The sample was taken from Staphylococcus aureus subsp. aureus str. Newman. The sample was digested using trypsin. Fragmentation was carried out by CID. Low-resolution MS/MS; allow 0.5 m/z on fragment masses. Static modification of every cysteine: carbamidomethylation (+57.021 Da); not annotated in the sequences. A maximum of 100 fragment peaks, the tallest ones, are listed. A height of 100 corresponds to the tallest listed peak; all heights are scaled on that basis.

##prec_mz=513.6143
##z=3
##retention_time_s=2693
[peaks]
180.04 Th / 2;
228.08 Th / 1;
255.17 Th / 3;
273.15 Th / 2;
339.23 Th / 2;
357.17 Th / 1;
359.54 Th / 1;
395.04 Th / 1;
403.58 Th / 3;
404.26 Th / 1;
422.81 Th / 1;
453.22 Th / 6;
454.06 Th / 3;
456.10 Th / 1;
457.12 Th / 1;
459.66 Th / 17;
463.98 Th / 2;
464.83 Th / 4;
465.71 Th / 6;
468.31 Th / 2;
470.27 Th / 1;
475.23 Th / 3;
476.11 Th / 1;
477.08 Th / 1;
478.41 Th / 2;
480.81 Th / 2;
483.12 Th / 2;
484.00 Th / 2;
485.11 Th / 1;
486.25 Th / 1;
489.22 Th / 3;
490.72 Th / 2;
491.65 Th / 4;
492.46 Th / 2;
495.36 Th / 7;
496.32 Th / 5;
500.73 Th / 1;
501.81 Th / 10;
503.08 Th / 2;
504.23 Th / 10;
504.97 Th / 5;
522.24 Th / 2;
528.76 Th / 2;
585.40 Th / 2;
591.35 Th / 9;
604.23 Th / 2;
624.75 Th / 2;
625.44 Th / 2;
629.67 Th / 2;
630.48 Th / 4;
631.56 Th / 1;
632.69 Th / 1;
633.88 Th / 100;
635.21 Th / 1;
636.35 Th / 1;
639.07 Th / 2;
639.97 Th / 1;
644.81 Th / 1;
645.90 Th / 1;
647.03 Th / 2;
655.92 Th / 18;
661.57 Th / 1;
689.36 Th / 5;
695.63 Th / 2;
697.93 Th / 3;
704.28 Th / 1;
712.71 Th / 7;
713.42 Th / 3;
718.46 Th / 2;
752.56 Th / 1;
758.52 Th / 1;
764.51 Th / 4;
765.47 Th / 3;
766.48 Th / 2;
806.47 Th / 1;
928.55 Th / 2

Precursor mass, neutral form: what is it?
1537.821 Da, which is the difference m/z − 1.00728 multiplied by 3.

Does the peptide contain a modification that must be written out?
The answer is no.

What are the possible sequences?
GSQPLKPLNDSNLR
Est. probability: 99%
Close rivals: none

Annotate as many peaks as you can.
489.22: y4; 464.83: y8++; 528.76: y9++; 585.40: y10++; 633.88: y11++; 697.93: y12++; 483.12: b5; 255.17: b3-H2O

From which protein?
Inositol-1-monophosphatase family protein (NWMN_0973, A0A0H3K837), residues 135 to 148.

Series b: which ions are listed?
b5.